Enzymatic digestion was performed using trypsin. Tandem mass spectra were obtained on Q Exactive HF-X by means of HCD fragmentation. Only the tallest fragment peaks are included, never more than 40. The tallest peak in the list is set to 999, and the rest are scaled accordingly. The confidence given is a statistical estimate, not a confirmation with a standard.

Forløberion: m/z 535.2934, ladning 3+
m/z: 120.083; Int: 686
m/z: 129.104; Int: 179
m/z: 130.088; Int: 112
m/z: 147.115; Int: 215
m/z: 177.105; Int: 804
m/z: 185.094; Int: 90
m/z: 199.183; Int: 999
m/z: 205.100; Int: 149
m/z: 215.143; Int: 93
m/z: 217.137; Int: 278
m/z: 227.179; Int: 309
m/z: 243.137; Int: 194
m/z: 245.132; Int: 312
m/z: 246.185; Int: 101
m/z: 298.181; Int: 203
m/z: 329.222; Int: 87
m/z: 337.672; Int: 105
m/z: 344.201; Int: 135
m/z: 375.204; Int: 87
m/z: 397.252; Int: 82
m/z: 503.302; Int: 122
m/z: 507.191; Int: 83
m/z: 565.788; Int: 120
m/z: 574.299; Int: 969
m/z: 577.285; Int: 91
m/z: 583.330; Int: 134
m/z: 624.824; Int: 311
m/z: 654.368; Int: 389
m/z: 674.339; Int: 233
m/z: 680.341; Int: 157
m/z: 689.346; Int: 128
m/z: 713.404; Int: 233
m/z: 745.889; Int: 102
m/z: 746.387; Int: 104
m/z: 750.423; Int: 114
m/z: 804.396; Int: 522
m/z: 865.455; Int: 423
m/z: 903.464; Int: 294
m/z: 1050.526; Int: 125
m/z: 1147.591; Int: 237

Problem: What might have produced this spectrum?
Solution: ILETPFVGEDKNNK (0.90)

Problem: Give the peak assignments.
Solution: 120.083: F immonium, 129.104: y1-H2O, 130.088: y1-NH3, 147.115: y1, 199.183: a2, 215.143: LE-CO internal, 217.137: PF-CO internal, 227.179: b2, 243.137: LE internal, 245.132: PF internal, 344.201: PFV internal, 375.204: y3, 503.302: y4, 565.788: y10-NH3^2, 574.299: y10^2, 624.824: y11^2, 680.341: y12-H2O^2, 689.346: y12^2, 745.889: y13^2, 746.387: y13^2+i, 804.396: y7, 903.464: y8, 1147.591: y10

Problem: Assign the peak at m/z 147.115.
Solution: For m/z 147.115, the assignment is y1: the last residue (K), charge 1+.

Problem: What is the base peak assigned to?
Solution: What appears at m/z 199.183 is a2, namely the first 2 residues (IL), charge 1+, minus CO.